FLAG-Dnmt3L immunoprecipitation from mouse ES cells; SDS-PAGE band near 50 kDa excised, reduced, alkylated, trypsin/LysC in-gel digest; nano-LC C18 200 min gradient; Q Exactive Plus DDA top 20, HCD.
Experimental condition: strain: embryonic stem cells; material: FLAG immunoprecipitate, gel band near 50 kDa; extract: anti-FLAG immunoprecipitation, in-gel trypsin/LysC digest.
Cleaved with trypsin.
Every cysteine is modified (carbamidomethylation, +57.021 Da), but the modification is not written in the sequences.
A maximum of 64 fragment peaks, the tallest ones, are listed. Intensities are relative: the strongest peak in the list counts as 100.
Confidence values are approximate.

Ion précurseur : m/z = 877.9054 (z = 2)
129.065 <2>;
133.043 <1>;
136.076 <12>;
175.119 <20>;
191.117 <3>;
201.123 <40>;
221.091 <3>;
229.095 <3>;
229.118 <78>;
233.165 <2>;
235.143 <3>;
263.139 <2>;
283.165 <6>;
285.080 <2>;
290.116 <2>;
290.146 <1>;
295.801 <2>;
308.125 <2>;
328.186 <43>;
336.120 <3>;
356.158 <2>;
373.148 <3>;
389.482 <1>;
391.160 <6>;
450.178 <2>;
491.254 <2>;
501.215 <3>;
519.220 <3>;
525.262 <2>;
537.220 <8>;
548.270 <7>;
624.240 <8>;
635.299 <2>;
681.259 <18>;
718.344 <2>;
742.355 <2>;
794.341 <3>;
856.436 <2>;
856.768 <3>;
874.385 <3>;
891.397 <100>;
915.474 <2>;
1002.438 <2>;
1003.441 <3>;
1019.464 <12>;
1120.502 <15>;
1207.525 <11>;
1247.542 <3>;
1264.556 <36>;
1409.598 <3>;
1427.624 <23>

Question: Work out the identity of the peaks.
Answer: y1+ 175.119, y2+ 290.146, y3+ 450.178, y5+ 624.240, y6+ 681.259, y7+ 794.341, y8+ 891.397, y9+ 1019.464, y10+ 1120.502, y11+ 1207.525, y12+ 1264.556, y13+ 1427.624, b2+ 229.118, b3+ 328.186, b4+ 491.254, b5+ 548.270, b6+ 635.299, y9-NH3+ 1002.438, y12-NH3+ 1247.542, y13-H2O+ 1409.598, b7-H2O+ 718.344, a2+ 201.123, internal YG 221.091, internal VY-CO 235.143, internal VY 263.139, internal YGS-H2O 290.116, internal YGS 308.125, imm(C(cam)) 133.043, imm(Y) 136.076, y9-NH3+ M+1 1003.441

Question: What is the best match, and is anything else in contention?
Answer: DLVYGSTQPLGSSCDR
Probability: 0.99

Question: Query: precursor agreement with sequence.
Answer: Calculated m/z 877.9043 implies an error of +1.2 ppm.

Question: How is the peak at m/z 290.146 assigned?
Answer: Assignment for m/z 290.146: y2+, i.e. the last 2 residues (DR), charge 1+.